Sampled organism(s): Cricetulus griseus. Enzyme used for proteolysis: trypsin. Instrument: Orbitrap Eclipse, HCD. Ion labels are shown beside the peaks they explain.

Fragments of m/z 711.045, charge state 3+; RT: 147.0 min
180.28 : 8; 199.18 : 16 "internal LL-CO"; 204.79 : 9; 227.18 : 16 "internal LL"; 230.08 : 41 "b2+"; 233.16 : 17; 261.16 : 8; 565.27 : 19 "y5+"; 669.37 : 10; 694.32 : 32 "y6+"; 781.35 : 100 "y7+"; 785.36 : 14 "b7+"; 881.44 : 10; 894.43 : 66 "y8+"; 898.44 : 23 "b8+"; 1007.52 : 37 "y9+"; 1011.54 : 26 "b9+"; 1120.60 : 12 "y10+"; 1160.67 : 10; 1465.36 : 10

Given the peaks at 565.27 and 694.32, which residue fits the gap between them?
A gap of 129.05 fits glutamate (E), residue mass 129.04.

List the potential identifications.
DNIEEALLLLLISESMATR
Certainty: high, 99%

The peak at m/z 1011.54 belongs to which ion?
You are looking at b9+ at m/z 1011.54, which corresponds to the first 9 residues (DNIEEALLL), charge 1+.